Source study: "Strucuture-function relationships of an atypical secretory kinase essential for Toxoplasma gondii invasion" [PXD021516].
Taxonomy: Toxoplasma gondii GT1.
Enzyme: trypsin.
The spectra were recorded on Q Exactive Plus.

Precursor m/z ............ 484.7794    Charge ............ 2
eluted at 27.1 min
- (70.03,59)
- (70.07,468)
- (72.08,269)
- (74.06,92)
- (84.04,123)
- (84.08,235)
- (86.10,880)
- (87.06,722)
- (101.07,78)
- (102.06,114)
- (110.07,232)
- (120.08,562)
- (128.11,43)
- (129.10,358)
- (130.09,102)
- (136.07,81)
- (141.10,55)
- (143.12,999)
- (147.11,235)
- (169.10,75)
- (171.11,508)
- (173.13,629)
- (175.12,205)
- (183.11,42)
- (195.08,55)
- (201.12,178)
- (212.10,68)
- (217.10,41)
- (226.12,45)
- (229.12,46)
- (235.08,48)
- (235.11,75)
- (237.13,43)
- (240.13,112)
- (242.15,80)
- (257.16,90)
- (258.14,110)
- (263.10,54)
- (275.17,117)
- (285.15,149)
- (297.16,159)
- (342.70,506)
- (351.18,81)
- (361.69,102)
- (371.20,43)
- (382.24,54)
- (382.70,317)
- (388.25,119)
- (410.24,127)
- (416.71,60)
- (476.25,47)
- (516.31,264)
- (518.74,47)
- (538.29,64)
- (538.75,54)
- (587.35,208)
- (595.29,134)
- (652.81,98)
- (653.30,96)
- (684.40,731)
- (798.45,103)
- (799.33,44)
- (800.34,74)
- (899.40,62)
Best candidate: GLNPAGAIQK
Estimated confidence: 0.99
Not ruled out: -
Modified residues: none; Monoisotopic mass: 967.5451 Da; Precursor error: -0.9 ppm; Share of listed intensity explained: 64%; Bond coverage: 7 of 9; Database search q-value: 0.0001; Neutral mass: 967.544 Da; Order not fixed by the main ion series: G1-L2, G6-A7
Fragment ions: y1 (147.11) | y2 (275.17) | y3 (388.25) | y5 (516.31) | y6 (587.35) | y7 (684.40) | y7 2+ (342.70) | y8 (798.45) | b2 (171.11) | b3 (285.15) | y1-H2O (129.10) | y1-NH3 (130.09) | y2-NH3 (258.14) | a2 (143.12) | a3 (257.16) | int PA-CO (141.10) | int PA (169.10) | int NP (212.10) | int PAG (226.12) | int IQ (242.15) | int PAGA (297.16) | int PAGAI (410.24) | int PAGAIQ (538.29) | imm P (70.07) | imm Q-NH3 (84.04) | imm K-NH3 (84.08) | imm L/I (86.10) | imm N (87.06) | imm Q (101.07)